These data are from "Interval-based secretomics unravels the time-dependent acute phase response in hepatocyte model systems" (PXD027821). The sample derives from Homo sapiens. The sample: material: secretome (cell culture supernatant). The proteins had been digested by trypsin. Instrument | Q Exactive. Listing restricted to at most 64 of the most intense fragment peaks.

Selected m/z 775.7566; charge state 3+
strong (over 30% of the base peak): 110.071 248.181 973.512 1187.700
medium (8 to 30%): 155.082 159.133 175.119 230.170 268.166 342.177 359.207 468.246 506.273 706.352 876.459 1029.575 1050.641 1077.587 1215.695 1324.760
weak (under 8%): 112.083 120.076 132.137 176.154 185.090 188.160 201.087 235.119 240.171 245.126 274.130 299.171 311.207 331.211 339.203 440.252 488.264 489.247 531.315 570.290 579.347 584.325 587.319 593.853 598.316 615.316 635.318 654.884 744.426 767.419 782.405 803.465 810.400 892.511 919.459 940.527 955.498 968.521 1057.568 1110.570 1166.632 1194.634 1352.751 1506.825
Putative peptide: [+229.1629]-TK[+229.1629]ESSSHHPGIAEFPSR
Conf.: highly likely, 90%
Alternatives: none
Calculated mass: 2324.2279 Da
Precursor error: +8.6 ppm
Explained intensity: 42%
From protein: Fibrinogen alpha chain (FGA, P02671)
Location: 557-573
Precursor neutral mass: 2324.248 Da
Specificity: one end was not made by the enzyme
Fragment ions:
H immonium 110.071
y1 175.119
tag ion 230.170
y2-NH3 245.126
int(PGI) 268.166
int(PGIA) 339.203
y3-NH3 342.177
y3 359.207
int(PGIAE) 468.246
y4-H2O 488.264
y4-NH3 489.247
y4 506.273
y11-H2O++ 615.316
y5 635.318
y6 706.352
y8 876.459
y9-H2O 955.498
y9 973.512
y10 1110.570
b10 1506.825